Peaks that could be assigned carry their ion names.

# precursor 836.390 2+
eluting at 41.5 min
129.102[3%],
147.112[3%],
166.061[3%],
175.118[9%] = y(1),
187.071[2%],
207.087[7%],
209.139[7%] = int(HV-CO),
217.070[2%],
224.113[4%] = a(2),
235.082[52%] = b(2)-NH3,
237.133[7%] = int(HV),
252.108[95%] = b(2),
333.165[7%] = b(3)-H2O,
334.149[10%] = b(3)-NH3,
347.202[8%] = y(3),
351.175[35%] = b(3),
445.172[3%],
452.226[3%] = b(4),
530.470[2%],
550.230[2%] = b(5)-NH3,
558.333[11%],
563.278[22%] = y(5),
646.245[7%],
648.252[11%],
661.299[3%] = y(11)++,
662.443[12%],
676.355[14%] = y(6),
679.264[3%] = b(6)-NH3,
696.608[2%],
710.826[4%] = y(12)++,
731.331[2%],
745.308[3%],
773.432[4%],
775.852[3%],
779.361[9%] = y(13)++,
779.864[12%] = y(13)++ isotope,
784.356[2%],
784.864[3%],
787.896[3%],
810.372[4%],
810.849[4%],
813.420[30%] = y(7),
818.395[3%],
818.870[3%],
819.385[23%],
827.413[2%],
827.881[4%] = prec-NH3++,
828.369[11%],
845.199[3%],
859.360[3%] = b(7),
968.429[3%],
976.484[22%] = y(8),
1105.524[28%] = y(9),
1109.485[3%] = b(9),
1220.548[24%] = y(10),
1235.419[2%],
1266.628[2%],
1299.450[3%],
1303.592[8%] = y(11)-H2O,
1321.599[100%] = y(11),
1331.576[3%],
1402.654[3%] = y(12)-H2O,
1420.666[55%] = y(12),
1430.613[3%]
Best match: NHVTDEYHISETAR (99%)
PTMs: none; Molecular formula: C70H106N22O26; Share of listed intensity explained: 79%; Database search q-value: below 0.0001; Source protein: protein-glutamine gamma-glutamyltransferase (MEDL_66631, A0A8S3VN96); Position in protein: 148-161; Species: Mytilus edulis; Neutral mass: 1670.765 Da

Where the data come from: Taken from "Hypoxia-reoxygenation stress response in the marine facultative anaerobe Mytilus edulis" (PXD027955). The sample was obtained from Mytilus edulis. Proteolysis: trypsin. MS used: Q Exactive.